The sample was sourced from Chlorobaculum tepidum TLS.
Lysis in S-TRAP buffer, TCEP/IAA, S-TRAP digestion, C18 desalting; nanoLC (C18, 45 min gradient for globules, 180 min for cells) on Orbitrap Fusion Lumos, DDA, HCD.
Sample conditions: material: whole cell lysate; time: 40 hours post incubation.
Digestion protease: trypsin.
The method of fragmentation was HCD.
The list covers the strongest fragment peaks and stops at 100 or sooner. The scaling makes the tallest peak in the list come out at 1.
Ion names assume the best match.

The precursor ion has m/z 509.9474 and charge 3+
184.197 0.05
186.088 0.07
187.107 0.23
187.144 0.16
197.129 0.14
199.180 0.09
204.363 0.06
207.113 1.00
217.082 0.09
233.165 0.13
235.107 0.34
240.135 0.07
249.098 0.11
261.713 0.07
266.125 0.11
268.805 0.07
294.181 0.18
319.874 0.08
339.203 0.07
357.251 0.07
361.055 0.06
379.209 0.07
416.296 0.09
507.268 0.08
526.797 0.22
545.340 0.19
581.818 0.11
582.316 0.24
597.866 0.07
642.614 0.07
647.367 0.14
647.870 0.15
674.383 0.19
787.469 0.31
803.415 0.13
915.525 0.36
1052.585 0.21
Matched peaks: y_3 (416.296), y_4 (545.340), y_5 (674.383), y_6 (787.469), y_7 (915.525), y_8 (1052.585), y_8^2+ (526.797), y_10^2+ (647.367), b_2 (235.107), y_9-H2O^2+ (581.818), y_9-NH3^2+ (582.316), a_2 (207.113), int(QH) (266.125), int(IQH) (379.209), int(IQHQ) (507.268), y_10^2+ iso1 (647.870)
Sequence: SFIQHQIEEIKR [99%]
Chemical formula: C68H110N20O20; Calculated monoisotopic mass: 1526.8205 Da; Precursor mass error: -0.1 ppm; Bonds covered: 7 of 11; Residues whose order the peaks leave open: S1-F2, I3-Q4, I10-R12